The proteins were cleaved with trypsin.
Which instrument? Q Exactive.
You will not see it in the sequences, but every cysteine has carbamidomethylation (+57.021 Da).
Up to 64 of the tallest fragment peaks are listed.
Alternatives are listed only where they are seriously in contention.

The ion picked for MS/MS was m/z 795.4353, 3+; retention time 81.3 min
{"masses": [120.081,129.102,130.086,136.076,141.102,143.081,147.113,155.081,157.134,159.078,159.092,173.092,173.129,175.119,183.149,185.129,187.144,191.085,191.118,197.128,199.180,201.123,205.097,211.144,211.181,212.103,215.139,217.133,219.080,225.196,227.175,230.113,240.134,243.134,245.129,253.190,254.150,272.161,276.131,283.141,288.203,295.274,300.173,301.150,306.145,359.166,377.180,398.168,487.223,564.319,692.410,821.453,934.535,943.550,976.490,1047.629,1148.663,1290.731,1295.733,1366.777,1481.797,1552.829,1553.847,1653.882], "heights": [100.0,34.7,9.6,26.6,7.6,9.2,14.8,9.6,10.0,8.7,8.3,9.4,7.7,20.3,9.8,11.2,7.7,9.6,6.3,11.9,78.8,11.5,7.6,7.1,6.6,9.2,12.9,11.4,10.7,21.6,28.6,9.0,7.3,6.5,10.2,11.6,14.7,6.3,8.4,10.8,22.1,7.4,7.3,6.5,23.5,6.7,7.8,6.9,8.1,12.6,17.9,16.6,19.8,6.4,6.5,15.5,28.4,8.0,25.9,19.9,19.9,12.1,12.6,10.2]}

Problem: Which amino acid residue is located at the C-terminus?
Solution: Arginine (R)

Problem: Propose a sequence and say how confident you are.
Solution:
1) IITGFAGATADAFTLLEKFEIR (prob. 0.99)

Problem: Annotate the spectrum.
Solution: 120.081 (immonium F), 155.081 (internal-AT-H2O), 173.092 (internal-AT), 175.119 (y1), 187.144 (internal-IT-CO), 197.128 (internal-IT-H2O), 199.180 (a2), 205.097 (internal-GF), 212.103 (internal-GAT-H2O), 215.139 (internal-IT), 227.175 (b2), 230.113 (internal-GAT), 243.134 (internal-LE), 254.150 (internal-ITG-H2O), 272.161 (internal-ITG), 288.203 (y2), 301.150 (internal-AGAT), 306.145 (internal-TGF), 377.180 (internal-TGFA), 564.319 (y4), 692.410 (y5), 821.453 (y6), 934.535 (y7), 1047.629 (y8), 1148.663 (y9), 1295.733 (y10), 1366.777 (y11), 1481.797 (y12), 1552.829 (y13), 1653.882 (y14)

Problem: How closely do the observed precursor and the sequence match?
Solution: We calculate m/z 795.4335, so the error is +2.2 ppm.

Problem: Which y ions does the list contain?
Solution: y1, y2, y4, y5, y6, y7, y8, y9, y10, y11, y12, y13 and y14.

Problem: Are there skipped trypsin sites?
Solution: Missed after K18; count 1.